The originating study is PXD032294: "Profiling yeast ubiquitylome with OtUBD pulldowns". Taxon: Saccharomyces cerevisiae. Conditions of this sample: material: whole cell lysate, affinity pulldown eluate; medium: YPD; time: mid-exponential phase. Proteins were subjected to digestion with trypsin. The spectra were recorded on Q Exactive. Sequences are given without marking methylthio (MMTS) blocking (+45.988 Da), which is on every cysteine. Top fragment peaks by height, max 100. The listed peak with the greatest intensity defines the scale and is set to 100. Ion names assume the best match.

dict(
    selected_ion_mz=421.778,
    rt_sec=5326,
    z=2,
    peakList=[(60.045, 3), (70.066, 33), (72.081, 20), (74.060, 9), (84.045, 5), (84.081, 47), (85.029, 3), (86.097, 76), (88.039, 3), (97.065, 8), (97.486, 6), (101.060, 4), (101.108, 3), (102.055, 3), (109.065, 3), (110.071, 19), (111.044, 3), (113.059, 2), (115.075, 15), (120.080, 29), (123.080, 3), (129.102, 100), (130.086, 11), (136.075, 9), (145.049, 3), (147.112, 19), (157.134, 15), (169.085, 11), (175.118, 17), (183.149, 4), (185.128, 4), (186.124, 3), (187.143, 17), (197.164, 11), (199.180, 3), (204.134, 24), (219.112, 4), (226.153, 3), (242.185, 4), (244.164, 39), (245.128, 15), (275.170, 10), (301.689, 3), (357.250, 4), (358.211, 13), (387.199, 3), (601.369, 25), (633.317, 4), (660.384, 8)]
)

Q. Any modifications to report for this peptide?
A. No, there is none to report.

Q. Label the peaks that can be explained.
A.
70.066	imm. P
84.081	imm. K-NH3
86.097	imm. L/I
101.108	a1+
120.080	imm. F
129.102	y1-H2O+
130.086	y1-NH3+
147.112	y1+
226.153	y2-H2O+
242.185	b2+
244.164	y2+
357.250	y3+
358.211	IPF internal
601.369	y5+

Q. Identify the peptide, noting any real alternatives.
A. KIPFLPK
Probability correct: 90%

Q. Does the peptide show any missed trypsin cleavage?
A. 1 missed: after K1.

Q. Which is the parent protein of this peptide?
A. E3 ubiquitin-protein ligase MAG2 (MAG2, Q06436), residues 492 to 498.

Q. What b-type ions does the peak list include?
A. b2.